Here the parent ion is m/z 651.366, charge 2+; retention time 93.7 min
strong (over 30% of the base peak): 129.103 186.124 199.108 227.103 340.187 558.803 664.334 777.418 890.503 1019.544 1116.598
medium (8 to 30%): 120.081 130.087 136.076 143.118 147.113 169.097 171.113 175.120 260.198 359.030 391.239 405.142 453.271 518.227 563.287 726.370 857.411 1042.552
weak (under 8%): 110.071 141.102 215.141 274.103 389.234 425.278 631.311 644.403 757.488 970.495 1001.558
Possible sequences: {"GKPELITGDMIK": "probable, 90%"}
Modified residues: none
Molecular formula: C57H100N14O18S
Explained intensity: 80%
Backbone bonds with an ion: 9 of 11
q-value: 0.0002
Protein match: Bifunctional protein FolD (folD, Q2RIB4)
Location: 210-221
Peptide ends: one end was not made by the enzyme
Order not shown by the fragments: G1-K2, G8-D9
Fragment assignments:
129.10	y1-H2O+
130.09	y1-NH3+
147.11	y1+
169.10	b2-NH3+
186.12	b2+
199.11	internal PE-CO
215.14	internal IT
227.10	internal PE
260.20	y2+
274.10	internal TGD
340.19	internal PEL
391.24	y3+
405.14	internal TGDM
453.27	internal PELI
558.80	y10++
563.29	y5+
664.33	y6+
777.42	y7+
890.50	y8+
1019.54	y9+
1116.60	y10+

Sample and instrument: The origin of the sample is Moorella thermoacetica ATCC 39073. The sample: strain: ATCC 39073. The protease here was trypsin. Acquisition: HCD on Orbitrap Fusion Lumos.